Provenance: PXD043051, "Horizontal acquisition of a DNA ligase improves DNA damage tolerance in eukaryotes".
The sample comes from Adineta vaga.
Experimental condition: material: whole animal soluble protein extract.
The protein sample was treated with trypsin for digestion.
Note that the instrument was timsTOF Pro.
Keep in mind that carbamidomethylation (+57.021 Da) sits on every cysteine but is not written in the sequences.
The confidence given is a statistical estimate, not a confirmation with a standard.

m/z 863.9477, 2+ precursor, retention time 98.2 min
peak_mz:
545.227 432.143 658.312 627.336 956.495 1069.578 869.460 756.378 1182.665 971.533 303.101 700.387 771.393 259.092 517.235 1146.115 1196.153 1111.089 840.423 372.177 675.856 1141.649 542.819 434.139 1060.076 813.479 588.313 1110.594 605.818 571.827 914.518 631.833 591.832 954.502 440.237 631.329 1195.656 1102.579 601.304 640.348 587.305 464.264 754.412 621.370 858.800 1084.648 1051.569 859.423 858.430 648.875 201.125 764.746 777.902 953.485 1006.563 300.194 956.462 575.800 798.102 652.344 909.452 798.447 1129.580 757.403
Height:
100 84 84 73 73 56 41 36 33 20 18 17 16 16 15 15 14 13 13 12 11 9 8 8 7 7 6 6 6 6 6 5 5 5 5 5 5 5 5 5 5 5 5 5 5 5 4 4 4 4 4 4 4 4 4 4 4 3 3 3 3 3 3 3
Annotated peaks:
627.336 y5
756.378 y6 +E
869.460 y7 +L
956.495 y8 +S
1069.578 y9 +L
1182.665 y10 +I
591.832 y10++
303.101 b2 +[Acetyl]-ME
432.143 b3 +E
545.227 b4 +I
658.312 b5 +I
771.393 b6 +L
858.430 b7 +S
1051.569 y9-H2O
840.423 b7-H2O
517.235 a4
201.125 int LS
259.092 int EE
372.177 int EEI
Sequences that fit: {"[Acetyl]-MEEIILSLEPAFHR": 0.99}
Monoisotopic mass: 1725.8760 Da
Error: +2.8 ppm
Share of listed intensity explained: 71%
Bond coverage: 8 of 13
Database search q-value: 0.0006
Measured neutral mass: 1725.881 Da
Residues whose order the peaks leave open: M1-E2, P10-R14